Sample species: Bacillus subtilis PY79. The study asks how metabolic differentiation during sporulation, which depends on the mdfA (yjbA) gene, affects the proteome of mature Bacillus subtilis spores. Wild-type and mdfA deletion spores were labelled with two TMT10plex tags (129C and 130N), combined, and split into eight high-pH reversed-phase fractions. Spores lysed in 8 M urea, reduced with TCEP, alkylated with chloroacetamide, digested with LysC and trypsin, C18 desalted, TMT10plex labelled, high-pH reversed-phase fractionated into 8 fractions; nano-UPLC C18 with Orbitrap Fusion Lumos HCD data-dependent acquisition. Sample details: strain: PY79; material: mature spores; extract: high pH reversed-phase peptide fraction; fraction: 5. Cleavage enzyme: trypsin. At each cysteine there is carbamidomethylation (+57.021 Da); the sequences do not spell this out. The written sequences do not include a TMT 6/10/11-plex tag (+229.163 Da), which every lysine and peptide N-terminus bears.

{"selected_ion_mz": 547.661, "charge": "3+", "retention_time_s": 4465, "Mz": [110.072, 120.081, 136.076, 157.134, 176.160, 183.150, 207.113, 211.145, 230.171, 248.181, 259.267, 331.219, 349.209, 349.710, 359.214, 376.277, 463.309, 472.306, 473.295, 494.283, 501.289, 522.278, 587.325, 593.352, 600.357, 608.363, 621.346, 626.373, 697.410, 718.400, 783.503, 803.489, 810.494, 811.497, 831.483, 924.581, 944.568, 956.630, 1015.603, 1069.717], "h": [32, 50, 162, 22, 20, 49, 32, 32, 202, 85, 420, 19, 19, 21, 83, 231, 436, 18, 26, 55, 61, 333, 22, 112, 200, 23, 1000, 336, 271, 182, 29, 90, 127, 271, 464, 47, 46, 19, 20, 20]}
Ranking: {"EYVPILAYSK": "99%"}
PTMs: only the fixed ones
Molecular formula: C73[13C]8H127N13[15N]2O20
Intensity explained: 75%
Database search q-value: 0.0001
Observed mass: 1639.961 Da
Residues whose order the peaks leave open: none
Ions assigned: 376.277 -> y1, 463.309 -> y2, 626.373 -> y3, 697.410 -> y4, 349.209 -> y4^2+, 810.494 -> y5, 359.214 -> b1, 522.278 -> b2, 621.346 -> b3, 718.400 -> b4, 831.483 -> b5, 944.568 -> b6, 1015.603 -> b7, 608.363 -> y3-H2O, 331.219 -> a1, 494.283 -> a2, 593.352 -> a3, 803.489 -> a5, 183.150 -> int(PI-CO), 211.145 -> int(PI), 136.076 -> Imm-Y, 230.171 -> whole tag